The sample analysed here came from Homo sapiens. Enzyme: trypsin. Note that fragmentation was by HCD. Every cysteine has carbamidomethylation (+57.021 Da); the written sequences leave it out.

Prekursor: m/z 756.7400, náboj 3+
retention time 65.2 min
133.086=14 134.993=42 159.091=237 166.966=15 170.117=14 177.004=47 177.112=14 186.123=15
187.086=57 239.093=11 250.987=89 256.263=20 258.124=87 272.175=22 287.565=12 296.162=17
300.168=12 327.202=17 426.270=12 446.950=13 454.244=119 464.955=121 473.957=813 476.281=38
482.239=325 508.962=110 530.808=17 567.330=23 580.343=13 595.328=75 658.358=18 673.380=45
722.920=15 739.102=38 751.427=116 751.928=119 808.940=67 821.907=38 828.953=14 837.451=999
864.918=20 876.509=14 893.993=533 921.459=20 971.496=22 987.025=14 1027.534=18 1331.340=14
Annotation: 159.09 = immonium W; 186.12 = y3-H2O++; 258.12 = int(AW); 272.18 = int(WI-CO); 296.16 = b3+; 300.17 = int(WI); 454.24 = a4+; 476.28 = y4+; 482.24 = b4+; 530.81 = y9++; 567.33 = a5+; 580.34 = y10++; 595.33 = b5+; 658.36 = y17+++; 673.38 = y11++; 722.92 = y12++; 751.43 = y13++; 751.93 = y13++ M+1; 808.94 = y14++; 837.45 = y15++; 893.99 = y16++; 987.03 = y17++
Interpretation: [-17.0265]-QLAWIGDGVWVSIRLDSTLR
Conf.: confident, 99%
Modified residues: cyclisation to pyroglutamate on the N-terminus
Calculated monoisotopic mass: 2267.2063 Da
Matched intensity: 64%
Bonds covered: 10 of 19
Species: Homo sapiens
Observed mass: 2267.198 Da